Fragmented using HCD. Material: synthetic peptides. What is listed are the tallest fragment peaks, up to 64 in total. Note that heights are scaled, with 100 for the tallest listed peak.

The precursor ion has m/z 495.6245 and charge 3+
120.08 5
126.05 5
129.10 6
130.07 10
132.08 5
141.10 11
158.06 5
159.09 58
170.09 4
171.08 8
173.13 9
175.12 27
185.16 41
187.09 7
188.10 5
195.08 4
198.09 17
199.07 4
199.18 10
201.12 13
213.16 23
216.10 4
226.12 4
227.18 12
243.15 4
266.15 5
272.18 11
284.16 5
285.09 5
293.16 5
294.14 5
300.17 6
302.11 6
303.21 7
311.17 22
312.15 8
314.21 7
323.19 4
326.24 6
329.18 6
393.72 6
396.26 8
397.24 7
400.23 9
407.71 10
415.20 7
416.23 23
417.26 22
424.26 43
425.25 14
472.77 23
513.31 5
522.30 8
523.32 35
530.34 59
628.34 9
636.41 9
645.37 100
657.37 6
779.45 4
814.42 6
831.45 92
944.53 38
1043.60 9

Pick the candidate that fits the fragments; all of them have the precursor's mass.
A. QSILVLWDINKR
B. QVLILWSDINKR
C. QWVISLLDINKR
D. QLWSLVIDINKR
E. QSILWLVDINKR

QSILVLWDINKR, labeled A.

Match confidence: confident
Fragment ions: 159.09 is imm. W; 173.13 is int SI-CO; 175.12 is y1; 185.16 is int LV-CO; 188.10 is a2; 198.09 is b2-H2O; 199.07 is b2-NH3; 199.18 is int IL-CO; 201.12 is int SI; 213.16 is int LV; 216.10 is b2; 227.18 is int IL; 243.15 is int NK; 272.18 is int LW-CO; 300.17 is int LW; 302.11 is int WD; 303.21 is y2; 311.17 is b3-H2O; 312.15 is b3-NH3; 314.21 is int SIL; 323.19 is y5^2+; 326.24 is int ILV; 329.18 is b3; 400.23 is y3-NH3; 407.71 is y6-NH3^2+; 415.20 is int LWD; 416.23 is y6^2+; 417.26 is y3; 424.26 is b4-H2O; 472.77 is y7^2+; 513.31 is y4-NH3; 522.30 is y8^2+; 523.32 is b5-H2O; 530.34 is y4; 628.34 is y5-NH3; 636.41 is b6-H2O; 645.37 is y5; 814.42 is y6-NH3; 831.45 is y6; 944.53 is y7; 1043.60 is y8